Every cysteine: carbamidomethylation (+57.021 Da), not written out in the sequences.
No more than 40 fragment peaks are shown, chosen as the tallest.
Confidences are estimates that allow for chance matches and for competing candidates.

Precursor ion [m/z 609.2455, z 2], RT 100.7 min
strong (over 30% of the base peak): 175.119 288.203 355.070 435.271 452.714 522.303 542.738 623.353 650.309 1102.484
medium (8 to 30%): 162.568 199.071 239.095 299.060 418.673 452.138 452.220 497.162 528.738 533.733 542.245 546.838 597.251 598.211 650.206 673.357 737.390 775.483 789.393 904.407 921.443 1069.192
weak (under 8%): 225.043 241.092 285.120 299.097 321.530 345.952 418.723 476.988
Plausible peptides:
- [Gln->pyro-Glu]-QSDS[Phospho]NTSFLR	99%
Elemental formula: C47H73N14O22P | Error: +0.2 ppm | Matched intensity: 43% | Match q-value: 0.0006 | Stretches of unproven order: Q1-S2, D3-S4
Interpreted peaks: 522.303 is y4, 623.353 is y5, 175.119 is y1, 435.271 is y3, 288.203 is y2, 921.443 is y8-H3PO4, 598.211 is b6-H3PO4, 497.162 is b5-H3PO4, 737.390 is y6, 199.071 is b2

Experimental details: Sample from Carassius carassius. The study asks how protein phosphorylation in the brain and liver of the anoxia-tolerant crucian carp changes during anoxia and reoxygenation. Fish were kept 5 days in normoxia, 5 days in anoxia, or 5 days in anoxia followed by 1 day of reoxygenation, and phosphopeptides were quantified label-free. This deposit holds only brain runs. Sample conditions: material: brain; extract: phosphopeptides (TiO2 enrichment). Enzymatic digestion was performed using trypsin. MS used: Q Exactive.